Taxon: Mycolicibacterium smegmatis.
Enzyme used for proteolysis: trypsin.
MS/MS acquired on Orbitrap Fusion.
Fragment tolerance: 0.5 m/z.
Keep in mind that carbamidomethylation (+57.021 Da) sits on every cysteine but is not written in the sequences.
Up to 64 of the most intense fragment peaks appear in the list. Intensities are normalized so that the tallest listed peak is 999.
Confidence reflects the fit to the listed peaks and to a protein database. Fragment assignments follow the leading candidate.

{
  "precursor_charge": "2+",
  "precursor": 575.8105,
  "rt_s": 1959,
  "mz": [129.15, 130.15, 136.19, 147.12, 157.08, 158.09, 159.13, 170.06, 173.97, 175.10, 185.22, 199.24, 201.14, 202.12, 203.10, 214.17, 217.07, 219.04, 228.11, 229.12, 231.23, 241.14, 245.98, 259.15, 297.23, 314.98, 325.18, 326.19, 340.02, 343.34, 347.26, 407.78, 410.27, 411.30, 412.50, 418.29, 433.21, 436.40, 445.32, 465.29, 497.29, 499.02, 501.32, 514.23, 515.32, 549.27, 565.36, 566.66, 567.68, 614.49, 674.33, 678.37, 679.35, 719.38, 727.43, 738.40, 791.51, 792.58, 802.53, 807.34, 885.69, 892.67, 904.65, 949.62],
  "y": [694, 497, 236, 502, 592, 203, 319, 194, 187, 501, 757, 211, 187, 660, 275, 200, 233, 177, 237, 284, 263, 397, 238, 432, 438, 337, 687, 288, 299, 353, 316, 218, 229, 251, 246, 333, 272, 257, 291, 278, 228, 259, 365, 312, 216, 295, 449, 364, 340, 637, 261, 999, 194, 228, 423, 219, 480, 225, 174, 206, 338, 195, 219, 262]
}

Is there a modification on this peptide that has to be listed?
Yes, it is modified: oxidation on M7.

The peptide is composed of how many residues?
Peptide length = 11 residues.

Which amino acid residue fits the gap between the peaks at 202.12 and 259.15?
The separation is 57.03, consistent with glycine (G) at residue mass 57.02.

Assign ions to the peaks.
y1: 147.12
y3: 347.26
y4: 418.29
y5: 565.36
y6: 678.37
y6²⁺: 340.02
y7: 791.51
y8: 892.67
y9: 949.62
b2: 202.12
b3: 259.15
y1-H2O: 129.15
y2-H2O: 228.11
b3-H2O: 241.14
a3: 231.23
prec-H2O²⁺: 566.66
y6+i: 679.35
y7+i: 792.58

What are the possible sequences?
SNGTIIM(+15.99)ATVK
Certainty: very high

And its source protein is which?
Methionine synthase (metH, A0QZX6), residues 761 to 771.

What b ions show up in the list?
b2 and b3.